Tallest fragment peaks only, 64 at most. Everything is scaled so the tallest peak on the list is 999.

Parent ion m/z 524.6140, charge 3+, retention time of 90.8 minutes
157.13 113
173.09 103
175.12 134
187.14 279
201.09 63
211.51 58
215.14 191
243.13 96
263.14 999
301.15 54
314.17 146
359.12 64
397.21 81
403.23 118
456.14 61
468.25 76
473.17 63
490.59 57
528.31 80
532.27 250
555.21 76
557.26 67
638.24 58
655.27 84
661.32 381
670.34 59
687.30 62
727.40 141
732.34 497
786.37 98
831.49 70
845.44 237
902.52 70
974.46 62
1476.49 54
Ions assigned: y1 175.12, y3 403.23, y4 532.27, y5 661.32, y6 732.34, y7 845.44, b2 243.13, b3 314.17, b5 528.31, b7 727.40, a2 215.14, internal TA 173.09, internal EA 201.09, internal TAQ 301.15
Best hit: IEALTAQLAEEVER (firm)
Formula: C67H114N18O25; Precursor mass error: -0.1 ppm; Intensity explained: 49%; Bonds covered: 9 of 13; Organism: Ramazzottius varieornatus; Measured neutral mass: 1570.820 Da; Order not shown by the fragments: I1-E2, L4-T5, A6-Q7, V12-E13

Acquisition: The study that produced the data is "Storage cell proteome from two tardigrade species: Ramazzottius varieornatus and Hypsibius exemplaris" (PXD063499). Organisms in this study: Ramazzottius varieornatus and Hypsibius exemplaris. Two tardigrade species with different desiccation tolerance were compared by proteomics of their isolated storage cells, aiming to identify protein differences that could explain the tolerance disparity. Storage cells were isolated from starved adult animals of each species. Recorded for this sample: material: storage cells; treatment: starved 48 h. The sample was digested using trypsin. The instrument in this experiment was Orbitrap Exploris 480; ions were fragmented by HCD.